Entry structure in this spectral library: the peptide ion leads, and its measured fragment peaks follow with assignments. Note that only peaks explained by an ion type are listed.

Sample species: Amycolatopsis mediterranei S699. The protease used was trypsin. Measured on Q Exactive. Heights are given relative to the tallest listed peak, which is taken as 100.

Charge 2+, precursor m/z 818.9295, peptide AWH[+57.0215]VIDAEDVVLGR
1185.641|79 <y11+>
1086.575|100 <y10+>
973.491|37 <y9+>
858.466|30 <y8+>
690.368|76 <y12++>
551.270|35 <b4+>
543.356|26 <y5+>
452.202|73 <b3+>
434.195|14 <b3-H2O+>
294.153|31 <internal H[+57.0215]V>
175.119|15 <y1+>
159.091|15 <Imm-W>
Match confidence: probable

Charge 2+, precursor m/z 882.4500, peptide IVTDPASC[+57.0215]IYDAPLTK
1551.725|28 <y14+>
1167.563|50 <y10+>
920.504|12 <y8+>
807.416|39 <y7+>
668.330|77 <y12++>
644.357|14 <y6+>
529.332|39 <y5+>
458.296|53 <y4+>
213.160|79 <b2+>
185.165|100 <a2+>
Match confidence: confident

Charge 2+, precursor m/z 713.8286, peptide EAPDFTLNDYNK
1226.560|47 <y10+>
1129.513|81 <y9+>
1014.487|94 <y8+>
867.418|90 <y7+>
850.384|7 <y7-NH3+>
766.371|68 <y6+>
653.286|70 <y5+>
613.788|100 <y10++>
604.780|24 <y10-H2O++>
574.285|6 <internal PDFTL>
539.243|18 <y4+>
461.203|32 <internal PDFT>
424.221|37 <y3+>
395.156|18 <b4-H2O+>
360.156|34 <internal PDF>
261.155|40 <y2+>
244.128|9 <y2-NH3+>
201.086|20 <b2+>
183.076|21 <b2-H2O+>
173.092|57 <a2+>
147.113|28 <y1+>
136.075|29 <Imm-Y>
130.086|17 <y1-NH3+>
129.102|43 <y1-H2O+>
120.081|22 <Imm-F>
102.055|7 <a1+>
Match confidence: confident